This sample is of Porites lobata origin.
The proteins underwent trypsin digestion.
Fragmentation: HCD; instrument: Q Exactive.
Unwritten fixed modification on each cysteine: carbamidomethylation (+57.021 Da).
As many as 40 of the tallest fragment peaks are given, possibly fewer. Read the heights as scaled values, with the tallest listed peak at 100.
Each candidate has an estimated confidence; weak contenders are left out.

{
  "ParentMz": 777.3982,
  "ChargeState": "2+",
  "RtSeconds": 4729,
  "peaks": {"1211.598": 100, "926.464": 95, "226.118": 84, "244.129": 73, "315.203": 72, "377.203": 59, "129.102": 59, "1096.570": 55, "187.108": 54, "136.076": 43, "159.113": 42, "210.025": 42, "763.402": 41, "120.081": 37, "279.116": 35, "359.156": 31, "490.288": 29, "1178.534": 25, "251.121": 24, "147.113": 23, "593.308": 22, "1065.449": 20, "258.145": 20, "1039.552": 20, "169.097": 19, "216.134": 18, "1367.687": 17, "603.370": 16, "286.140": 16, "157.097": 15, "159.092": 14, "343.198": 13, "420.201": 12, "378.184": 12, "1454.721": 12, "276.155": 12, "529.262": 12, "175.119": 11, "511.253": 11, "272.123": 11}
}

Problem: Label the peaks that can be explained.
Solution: 147.11 (y1 +K), 276.16 (y2 +E), 377.20 (y3 +T), 490.29 (y4 +L), 603.37 (y5 +L), 763.40 (y6 +C), 926.46 (y7 +Y), 1039.55 (y8 +L), 1096.57 (y9 +G), 1211.60 (y10 +D), 1367.69 (y12 +GV), 1454.72 (y13 +S), 187.11 (b2 +VS), 244.13 (b3 +G), 343.20 (b4 +V), 129.10 (y1-H2O), 258.15 (y2-H2O), 169.10 (b2-H2O), 226.12 (b3-H2O), 159.11 (a2), 216.13 (a3), 315.20 (a4), 157.10 (internal GV), 272.12 (internal GVD), 286.14 (internal DGL), 359.16 (internal SGVD), 136.08 (imm. Y)

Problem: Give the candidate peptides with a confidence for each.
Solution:
  VSGVDGLYCLLTEK (almost certain)

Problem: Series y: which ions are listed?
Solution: y1, y2, y3, y4, y5, y6, y7, y8, y9, y10, y12 and y13.

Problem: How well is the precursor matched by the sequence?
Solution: Compared with the calculated m/z (777.3976), the error amounts to +0.7 ppm.

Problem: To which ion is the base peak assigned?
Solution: The ion at m/z 1211.598 is y10, corresponding to the last 10 residues (DGLYCLLTEK), charge 1+.